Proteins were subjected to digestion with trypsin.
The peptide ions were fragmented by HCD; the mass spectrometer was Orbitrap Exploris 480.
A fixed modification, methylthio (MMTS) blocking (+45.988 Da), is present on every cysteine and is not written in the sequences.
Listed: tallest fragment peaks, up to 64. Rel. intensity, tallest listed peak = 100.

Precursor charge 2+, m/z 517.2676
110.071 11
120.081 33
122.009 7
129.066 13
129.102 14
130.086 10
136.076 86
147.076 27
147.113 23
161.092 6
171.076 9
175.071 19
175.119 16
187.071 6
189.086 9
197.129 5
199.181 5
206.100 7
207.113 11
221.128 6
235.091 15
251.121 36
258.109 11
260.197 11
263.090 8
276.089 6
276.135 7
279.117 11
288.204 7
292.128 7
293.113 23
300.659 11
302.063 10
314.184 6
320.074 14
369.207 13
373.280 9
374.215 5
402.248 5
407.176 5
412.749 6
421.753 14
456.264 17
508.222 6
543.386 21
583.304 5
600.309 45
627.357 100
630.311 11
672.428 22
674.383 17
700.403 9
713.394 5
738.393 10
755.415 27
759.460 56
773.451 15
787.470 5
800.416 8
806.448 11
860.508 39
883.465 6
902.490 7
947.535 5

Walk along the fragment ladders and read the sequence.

Precursor m/z 517.2676 at 2+ works out to 1032.521 Da neutral mass.

y series, C-terminal residue first, counted from water plus a proton (19.018):
y1 175.119: +156.101 = R
y2 288.204: +113.085 = L/I
y3 402.248: +114.044 = N
y5 627.357: +225.109 = a gap that could be P + Q
y6 755.415: +128.058 = Q
y7 902.490: +147.075 = F
Gap between the last y ion and the whole peptide (MH+): 131.04 = M

From a start of one proton (1.007), the b ions read from the N-terminal end:
b2 279.117: +278.110 = a gap that could be D + Y, or F + M
b3 407.176: +128.059 = Q

What the steps support is MFQ[225.109 Da]NLR; they leave the rest open. Each L may be isoleucine.

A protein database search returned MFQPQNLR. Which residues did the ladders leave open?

225.109 = PQ (calculated 225.111)
Peptide mass: 1032.517 Da (calculated).

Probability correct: 0.99
Fragment annotation: y(5) at 627.357 | a(2) at 251.121 | imm(F) at 120.081 | y(6) at 755.415 | y(1) at 175.119 | b(2) at 279.117 | y(6)-NH3 at 738.393 | y(7) at 902.490 | y(2) at 288.204 | y(5)^2 at 314.184 | b(3) at 407.176 | y(3) at 402.248
Apparently also in the isolation window: SSTSEGLLLK [z=2] - y(1) at 147.113 | b(2) at 175.071 | y(2) at 260.197 | y(3) at 373.280 | y(5) at 543.386 | y(6) at 672.428 | y(7) at 759.460 | y(8) at 860.508